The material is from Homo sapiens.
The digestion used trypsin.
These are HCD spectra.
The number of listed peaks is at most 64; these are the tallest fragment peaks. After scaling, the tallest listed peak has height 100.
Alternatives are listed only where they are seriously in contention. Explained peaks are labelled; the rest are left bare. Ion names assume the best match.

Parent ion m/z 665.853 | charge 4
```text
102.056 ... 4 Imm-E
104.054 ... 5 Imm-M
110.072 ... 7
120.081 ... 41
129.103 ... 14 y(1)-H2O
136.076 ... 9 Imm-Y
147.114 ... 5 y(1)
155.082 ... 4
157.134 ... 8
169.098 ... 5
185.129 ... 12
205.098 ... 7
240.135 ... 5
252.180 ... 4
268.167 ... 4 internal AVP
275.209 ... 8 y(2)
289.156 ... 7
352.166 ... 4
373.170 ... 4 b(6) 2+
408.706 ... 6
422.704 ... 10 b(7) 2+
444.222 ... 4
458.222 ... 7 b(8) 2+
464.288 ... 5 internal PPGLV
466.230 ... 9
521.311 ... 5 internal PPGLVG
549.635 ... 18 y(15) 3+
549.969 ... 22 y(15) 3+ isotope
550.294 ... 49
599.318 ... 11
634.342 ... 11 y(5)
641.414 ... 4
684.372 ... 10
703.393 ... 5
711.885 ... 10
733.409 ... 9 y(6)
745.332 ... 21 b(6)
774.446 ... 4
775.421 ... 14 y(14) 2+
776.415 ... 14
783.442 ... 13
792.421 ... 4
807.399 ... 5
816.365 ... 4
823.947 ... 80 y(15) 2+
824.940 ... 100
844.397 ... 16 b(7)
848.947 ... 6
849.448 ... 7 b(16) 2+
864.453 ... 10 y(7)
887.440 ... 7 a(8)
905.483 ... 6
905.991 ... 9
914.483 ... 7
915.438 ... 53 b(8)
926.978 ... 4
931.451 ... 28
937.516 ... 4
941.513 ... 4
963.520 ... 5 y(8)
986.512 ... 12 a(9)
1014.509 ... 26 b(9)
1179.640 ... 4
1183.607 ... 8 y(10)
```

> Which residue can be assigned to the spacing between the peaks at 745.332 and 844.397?
Subtraction gives 99.065, which matches the residue mass of valine (V) (99.068).

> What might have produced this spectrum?
C[+57.0215]LRGEEVAVPPGLVGYVMVTEEKK - 0.99

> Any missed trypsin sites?
2 missed, following R3 and K23.

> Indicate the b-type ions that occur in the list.
b6, b7, b8, b9 and b16.